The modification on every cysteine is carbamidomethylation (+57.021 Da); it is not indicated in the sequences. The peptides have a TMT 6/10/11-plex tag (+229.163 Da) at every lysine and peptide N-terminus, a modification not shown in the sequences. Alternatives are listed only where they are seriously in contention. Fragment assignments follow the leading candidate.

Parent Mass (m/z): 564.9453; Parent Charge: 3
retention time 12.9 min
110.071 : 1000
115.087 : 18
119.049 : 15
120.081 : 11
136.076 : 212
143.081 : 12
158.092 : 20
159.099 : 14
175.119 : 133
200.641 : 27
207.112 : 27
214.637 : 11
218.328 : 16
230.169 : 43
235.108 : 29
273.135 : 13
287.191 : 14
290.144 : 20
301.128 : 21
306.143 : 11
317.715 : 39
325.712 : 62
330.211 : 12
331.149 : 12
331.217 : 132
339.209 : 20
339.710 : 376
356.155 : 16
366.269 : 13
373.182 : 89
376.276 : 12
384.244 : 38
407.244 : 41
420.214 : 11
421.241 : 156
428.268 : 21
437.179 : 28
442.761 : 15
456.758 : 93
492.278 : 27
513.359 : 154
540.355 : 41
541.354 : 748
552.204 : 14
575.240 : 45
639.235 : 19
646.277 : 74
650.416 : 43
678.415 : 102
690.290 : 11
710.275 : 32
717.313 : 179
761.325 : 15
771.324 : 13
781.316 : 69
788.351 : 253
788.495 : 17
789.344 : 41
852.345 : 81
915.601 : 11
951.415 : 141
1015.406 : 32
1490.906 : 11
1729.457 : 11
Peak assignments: 175.119 [y1 +R], 290.144 [y2 +D], 437.179 [y3 +M[Oxidation]], 552.204 [y4 +D], 639.235 [y5 +S], 710.275 [y6 +A], 781.316 [y7 +A], 852.345 [y8 +A], 1015.406 [y9 +Y], 331.217 [b1 +T], 428.268 [b2 +P], 541.354 [b3 +L], 678.415 [b4 +H], 339.710 [b4(2+)], 421.241 [b5(2+) +Y], 456.758 [b6(2+) +A], 492.278 [b7(2+) +A], 158.092 [y1-NH3], 373.182 [y3-CH4SO], 575.240 [y5-CH4SO], 646.277 [y6-CH4SO], 717.313 [y7-CH4SO], 788.351 [y8-CH4SO], 951.415 [y9-CH4SO], 513.359 [a3], 650.416 [a4], 115.087 [internal AA-CO], 143.081 [internal AA], 207.112 [internal YA-CO], 235.108 [internal YA], 273.135 [internal HY-CO], 301.128 [internal HY], 306.143 [internal YAA], 110.071 [immonium H], 136.076 [immonium Y], 230.169 [tag ion]
Interpretation: TPLHYAAASDM[Oxidation]DR
Reliability: almost certain, 99%
Runners-up: none
PTMs: oxidation on M11
Elemental formula: C69[13C]4H114N19[15N]O24S
Calculated mass: 1691.8140 Da
Mass error: +0.0 ppm
Matched intensity: 89%
Bond coverage: 12 of 12
From protein: Serine/threonine-protein phosphatase 6 regulatory ankyrin repeat subunit B (ANKRD44, Q5F478)
Protein positions: 473-485
Taxon: Gallus gallus
Observed mass: 1691.814 Da

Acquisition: Sample from Gallus gallus. Protease for the digest: trypsin. Peptides were fragmented with HCD and the spectra were recorded on Q Exactive Plus.